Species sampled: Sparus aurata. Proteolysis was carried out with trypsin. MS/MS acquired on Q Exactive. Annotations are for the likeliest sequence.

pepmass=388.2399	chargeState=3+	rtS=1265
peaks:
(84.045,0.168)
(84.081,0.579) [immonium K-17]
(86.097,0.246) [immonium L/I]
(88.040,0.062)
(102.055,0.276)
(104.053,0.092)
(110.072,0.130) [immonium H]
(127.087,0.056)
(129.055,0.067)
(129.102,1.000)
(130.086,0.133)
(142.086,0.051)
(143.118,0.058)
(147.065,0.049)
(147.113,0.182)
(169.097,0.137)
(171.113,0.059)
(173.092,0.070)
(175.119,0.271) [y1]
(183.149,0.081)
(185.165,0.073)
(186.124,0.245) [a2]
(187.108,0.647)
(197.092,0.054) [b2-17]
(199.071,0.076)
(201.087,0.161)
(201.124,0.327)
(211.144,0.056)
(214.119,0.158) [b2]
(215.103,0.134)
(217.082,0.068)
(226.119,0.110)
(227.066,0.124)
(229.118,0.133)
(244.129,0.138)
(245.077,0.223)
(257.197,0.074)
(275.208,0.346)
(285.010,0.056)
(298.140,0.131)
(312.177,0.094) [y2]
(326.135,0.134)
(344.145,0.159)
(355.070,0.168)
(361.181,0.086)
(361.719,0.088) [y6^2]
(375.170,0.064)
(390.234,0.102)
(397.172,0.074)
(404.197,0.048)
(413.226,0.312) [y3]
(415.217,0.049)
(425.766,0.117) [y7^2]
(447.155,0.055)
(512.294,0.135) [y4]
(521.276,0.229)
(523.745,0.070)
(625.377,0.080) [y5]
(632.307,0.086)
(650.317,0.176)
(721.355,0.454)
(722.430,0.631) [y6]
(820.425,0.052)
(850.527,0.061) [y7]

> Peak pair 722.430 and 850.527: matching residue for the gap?
For a gap of 128.097, the match is lysine (K), with residue mass 128.095.

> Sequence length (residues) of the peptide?
10 amino acid residues.

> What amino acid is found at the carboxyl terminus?
That is arginine (R).

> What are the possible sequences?
VNVKPLVTHR (confidence 99%)
Likely also present: VEDVAEMDKK, charge 3, m/z 388.53; its peaks: y1 (147.11); b2 (229.12); y2 (275.21); b3 (344.15); y3 (390.23); y4 (521.28); y5 (650.32); y6 (721.36); y7 (820.43)